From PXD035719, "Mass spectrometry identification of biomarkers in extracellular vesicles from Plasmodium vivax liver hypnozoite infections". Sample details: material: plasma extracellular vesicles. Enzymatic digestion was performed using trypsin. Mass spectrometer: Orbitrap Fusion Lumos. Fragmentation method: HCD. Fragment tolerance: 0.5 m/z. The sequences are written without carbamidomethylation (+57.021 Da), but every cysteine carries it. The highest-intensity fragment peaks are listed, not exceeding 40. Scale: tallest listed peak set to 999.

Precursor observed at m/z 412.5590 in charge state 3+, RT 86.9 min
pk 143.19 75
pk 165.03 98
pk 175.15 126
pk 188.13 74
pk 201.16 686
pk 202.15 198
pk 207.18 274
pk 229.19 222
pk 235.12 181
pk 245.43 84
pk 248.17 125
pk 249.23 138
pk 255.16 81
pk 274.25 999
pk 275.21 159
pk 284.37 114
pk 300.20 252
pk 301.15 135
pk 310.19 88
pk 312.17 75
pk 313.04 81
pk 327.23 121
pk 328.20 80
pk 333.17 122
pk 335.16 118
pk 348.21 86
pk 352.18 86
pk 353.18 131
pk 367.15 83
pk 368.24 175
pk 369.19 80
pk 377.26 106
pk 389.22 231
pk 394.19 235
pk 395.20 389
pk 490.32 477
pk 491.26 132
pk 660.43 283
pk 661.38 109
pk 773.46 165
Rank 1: DIAYLGITDVR (high)
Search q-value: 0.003
Observed mass: 1234.655 Da
Stretches of unproven order: D1-I2, G6-I7
Marked peaks: 175.15 y1, 274.25 y2, 389.22 y3, 490.32 y4, 660.43 y6, 773.46 y7, 229.19 b2, 300.20 b3, 201.16 a2, 491.26 y4 iso1, 661.38 y6 iso1